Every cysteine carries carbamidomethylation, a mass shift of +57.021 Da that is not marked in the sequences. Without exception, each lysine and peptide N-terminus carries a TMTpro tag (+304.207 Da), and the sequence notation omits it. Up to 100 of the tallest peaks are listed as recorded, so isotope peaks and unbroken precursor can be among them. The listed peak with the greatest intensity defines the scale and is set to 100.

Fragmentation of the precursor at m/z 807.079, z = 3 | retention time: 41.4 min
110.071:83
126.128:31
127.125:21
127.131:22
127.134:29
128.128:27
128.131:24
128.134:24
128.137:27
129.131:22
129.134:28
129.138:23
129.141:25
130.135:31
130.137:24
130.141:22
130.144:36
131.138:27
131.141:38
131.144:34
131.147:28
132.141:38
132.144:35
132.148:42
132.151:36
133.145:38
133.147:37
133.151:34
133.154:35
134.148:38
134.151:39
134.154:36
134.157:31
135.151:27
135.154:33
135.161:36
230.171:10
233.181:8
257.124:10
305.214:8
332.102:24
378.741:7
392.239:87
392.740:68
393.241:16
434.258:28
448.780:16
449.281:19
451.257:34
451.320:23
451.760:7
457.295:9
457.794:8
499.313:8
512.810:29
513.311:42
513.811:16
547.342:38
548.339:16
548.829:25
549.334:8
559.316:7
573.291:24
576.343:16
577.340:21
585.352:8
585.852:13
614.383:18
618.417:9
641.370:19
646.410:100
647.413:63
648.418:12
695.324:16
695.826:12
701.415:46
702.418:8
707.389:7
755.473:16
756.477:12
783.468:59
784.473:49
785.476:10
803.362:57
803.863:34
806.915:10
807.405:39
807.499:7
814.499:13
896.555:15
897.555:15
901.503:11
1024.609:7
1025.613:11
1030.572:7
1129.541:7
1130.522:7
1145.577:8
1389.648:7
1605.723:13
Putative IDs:
1) RDPLDEDEDTDISYK (0.99)
Chemical formula: C91[13C]14H165N21[15N]4O39
Matched intensity: 57%
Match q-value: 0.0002
Species: Homo sapiens
Annotated peaks:
451.320 → y1 +K
614.383 → y2 +Y
701.415 → y3 +S
814.499 → y4 +I
1030.572 → y6 +TD
576.343 → b2 +RD
901.503 → b5 +PLD
451.257 → b5++
1145.577 → b7 +ED
573.291 → b7++
1389.648 → b9 +ED
695.324 → b9++
1605.723 → b11 +TD
803.362 → b11++
559.316 → b2-NH3
305.214 → tag ion
126.128 → reporter
127.125 → reporter
127.131 → reporter
127.134 → reporter
128.128 → reporter
128.131 → reporter
128.134 → reporter
128.137 → reporter
129.131 → reporter
129.134 → reporter
129.138 → reporter
129.141 → reporter
130.135 → reporter
130.137 → reporter
130.141 → reporter
130.144 → reporter
131.138 → reporter
131.141 → reporter
131.144 → reporter
131.147 → reporter
132.141 → reporter
132.144 → reporter
132.148 → reporter
132.151 → reporter
133.145 → reporter
133.147 → reporter
133.151 → reporter
133.154 → reporter
134.148 → reporter
134.151 → reporter
134.154 → reporter
134.157 → reporter
135.151 → reporter
135.154 → reporter
135.161 → reporter
451.760 → b5++ M+1
695.826 → b9++ M+1
702.418 → y3 M+1
803.863 → b11++ M+1

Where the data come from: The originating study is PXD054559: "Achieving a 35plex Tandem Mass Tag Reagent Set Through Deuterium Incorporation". Organism(s): Homo sapiens. Conditions of this sample: material: cells. Protease for the digest: trypsin. Fragmentation | HCD.